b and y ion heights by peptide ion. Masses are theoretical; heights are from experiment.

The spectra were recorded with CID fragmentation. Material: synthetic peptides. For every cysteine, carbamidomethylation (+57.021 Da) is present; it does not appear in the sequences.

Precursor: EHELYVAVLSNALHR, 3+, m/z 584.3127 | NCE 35
(175.119 37) = y1
(248.653 284) = y4(2+)
(267.109 49) = b2
(305.675 25) = y5(2+)
(312.178 136) = y2
(349.191 111) = y6(2+)
(386.187 12) = b6(2+)
(396.151 25) = b3
(405.733 210) = y7(2+)
(421.706 12) = b7(2+)
(425.262 185) = y3
(455.267 99) = y8(2+)
(471.240 25) = b8(2+)
(490.785 309) = y9(2+)
(496.299 136) = y4
(540.320 185) = y10(2+)
(610.342 235) = y5
(621.851 358) = y11(2+)
(663.838 49) = b12(2+)
(672.299 12) = b5
(678.393 333) = y12(2+)
(697.374 556) = y6
(742.915 1000) = y13(2+)
(771.367 37) = b6
(788.910 49) = b14(2+)
(810.458 321) = y7
(811.444 99) = y14(2+)
(842.404 74) = b7
(909.526 62) = y8
(941.473 62) = b8
(980.564 37) = y9

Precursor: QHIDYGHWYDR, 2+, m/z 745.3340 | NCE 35
(639.289 400) = y4
(658.278 600) = b10(2+)
(681.305 800) = y10(2+)
(833.369 400) = y6
(996.432 1000) = y7
(1111.459 400) = y8
(1224.543 600) = y9

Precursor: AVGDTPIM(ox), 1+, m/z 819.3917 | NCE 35
(279.137 30) = y2
(376.190 1000) = y3
(444.209 40) = b5
(477.238 170) = y4
(541.262 20) = b6
(592.265 10) = y5
(649.286 130) = y6
(654.346 230) = b7
(748.355 20) = y7